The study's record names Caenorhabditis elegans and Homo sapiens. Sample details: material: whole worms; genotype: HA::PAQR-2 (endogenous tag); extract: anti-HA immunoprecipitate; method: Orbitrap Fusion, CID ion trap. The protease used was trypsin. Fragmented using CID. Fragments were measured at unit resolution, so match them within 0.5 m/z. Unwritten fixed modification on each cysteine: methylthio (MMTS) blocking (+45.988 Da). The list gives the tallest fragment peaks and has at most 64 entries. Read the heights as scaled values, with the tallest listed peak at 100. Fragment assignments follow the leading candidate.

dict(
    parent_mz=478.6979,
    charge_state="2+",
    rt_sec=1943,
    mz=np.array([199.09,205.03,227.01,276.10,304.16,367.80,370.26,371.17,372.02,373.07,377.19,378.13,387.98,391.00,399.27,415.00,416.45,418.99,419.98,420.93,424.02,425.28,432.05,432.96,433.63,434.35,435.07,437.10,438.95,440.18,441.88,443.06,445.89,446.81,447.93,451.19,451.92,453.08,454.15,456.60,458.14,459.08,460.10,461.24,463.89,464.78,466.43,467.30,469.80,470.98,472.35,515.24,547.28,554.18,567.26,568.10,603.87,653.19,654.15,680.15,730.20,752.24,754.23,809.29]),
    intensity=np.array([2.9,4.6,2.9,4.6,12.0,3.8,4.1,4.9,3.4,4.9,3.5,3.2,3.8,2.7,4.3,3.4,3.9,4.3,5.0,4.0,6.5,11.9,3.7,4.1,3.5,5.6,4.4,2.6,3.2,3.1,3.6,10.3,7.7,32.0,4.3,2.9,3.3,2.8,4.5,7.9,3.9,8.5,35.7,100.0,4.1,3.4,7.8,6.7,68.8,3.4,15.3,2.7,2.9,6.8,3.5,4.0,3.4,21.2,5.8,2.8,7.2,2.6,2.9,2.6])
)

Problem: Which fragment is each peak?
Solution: 425.28 is y3 | 554.18 is y4 | 653.19 is y5 | 752.24 is y6 | 809.29 is y7 | 205.03 is b2 | 304.16 is b3 | 469.80 is precursor-H2O++ | 654.15 is y5 isotope

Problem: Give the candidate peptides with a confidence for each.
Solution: M[Oxidation]GVVECEK
Confidence in the match: 0.99
Competing matches: none found

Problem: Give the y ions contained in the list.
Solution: y3, y4, y5, y6 and y7.

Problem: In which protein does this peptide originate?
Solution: Peptidase M24 domain-containing protein (CELE_W08E12.7, Q9N5B3, Caenorhabditis elegans), residues 302 to 309.